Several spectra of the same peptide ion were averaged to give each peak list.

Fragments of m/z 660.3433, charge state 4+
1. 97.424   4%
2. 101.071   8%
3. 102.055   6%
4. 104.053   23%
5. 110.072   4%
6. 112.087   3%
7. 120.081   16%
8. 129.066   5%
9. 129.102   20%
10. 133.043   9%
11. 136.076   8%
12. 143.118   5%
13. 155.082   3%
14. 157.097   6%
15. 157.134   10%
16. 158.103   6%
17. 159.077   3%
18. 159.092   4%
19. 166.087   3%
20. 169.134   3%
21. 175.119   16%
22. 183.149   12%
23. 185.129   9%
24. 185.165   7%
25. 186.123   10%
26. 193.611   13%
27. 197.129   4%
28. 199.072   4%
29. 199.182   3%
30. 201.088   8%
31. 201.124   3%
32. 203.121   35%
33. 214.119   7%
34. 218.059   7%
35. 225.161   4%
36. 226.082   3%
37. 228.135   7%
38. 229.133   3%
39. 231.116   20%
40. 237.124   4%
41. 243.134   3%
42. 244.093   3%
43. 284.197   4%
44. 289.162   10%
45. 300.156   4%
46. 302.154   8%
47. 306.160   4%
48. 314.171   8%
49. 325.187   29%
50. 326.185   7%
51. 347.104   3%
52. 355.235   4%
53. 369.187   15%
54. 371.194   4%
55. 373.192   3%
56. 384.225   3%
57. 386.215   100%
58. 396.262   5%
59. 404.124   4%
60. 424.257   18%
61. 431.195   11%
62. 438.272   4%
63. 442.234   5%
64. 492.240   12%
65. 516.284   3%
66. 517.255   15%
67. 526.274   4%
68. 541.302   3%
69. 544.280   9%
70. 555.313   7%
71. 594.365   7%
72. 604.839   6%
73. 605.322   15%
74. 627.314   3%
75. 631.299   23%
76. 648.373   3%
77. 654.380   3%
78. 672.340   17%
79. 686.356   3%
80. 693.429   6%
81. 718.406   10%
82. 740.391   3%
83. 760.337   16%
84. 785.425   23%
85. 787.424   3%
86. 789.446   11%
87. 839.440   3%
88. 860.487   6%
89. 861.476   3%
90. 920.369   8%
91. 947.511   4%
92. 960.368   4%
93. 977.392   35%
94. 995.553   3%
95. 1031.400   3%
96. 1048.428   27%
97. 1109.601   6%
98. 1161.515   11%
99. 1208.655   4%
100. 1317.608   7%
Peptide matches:
#1 MVAELQLPINVIGVLAGC(cam)ENMPGGR (confident)
Mods: carbamidomethylation on C18
Chemical formula: C113H192N32O34S3
Calculated mass: 2637.3441 Da
Explained intensity: 76%
Bonds covered: 19 of 24
Source protein: Cytosol aminopeptidase (pepA, P68767)
Position in protein: 306-330
Species: Escherichia coli
Annotated peaks: 175.119 [y1], 289.162 [y3], 386.215 [y4], 193.611 [y4(2+)], 517.255 [y5], 631.299 [y6], 760.337 [y7], 920.369 [y8], 977.392 [y9], 1048.428 [y10], 1161.515 [y11], 1317.608 [y13], 231.116 [b2], 302.154 [b3], 431.195 [b4], 544.280 [b5], 672.340 [b6], 785.425 [b7], 995.553 [b9], 1109.601 [b10], 369.187 [y4-NH3], 960.368 [y9-NH3], 1031.400 [y10-NH3], 526.274 [b5-H2O], 203.121 [a2], 516.284 [a5], 129.066 [internal AG], 129.102 [internal GV-CO], 155.082 [internal PG], 157.097 [internal GV], 157.134 [internal LA-CO], 185.129 [internal LA], 186.123 [internal NV-CO], 201.088 [internal AE], 214.119 [internal NV], 218.059 [internal GC(cam)], 226.082 [internal EN-H2O], 228.135 [internal IN], 243.134 [internal EL], 244.093 [internal EN], 284.197 [internal VLA], 300.156 [internal VAE], 314.171 [internal AEL], 325.187 [internal PIN], 347.104 [internal GC(cam)E], 355.235 [internal LQL], 371.194 [internal ELQ], 384.225 [internal NVIG], 404.124 [internal C(cam)EN], 424.257 [internal PINV], 438.272 [internal LPIN], 442.234 [internal AELQ], 594.365 [internal PINVIG], 101.071 [Q immonium], 102.055 [E immonium], 104.053 [M immonium], 112.087 [R-NH3 immonium], 133.043 [C(cam) immonium], 326.185 [internal PIN 13C]

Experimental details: The sample material stems from Escherichia coli. Peptides were fragmented with HCD.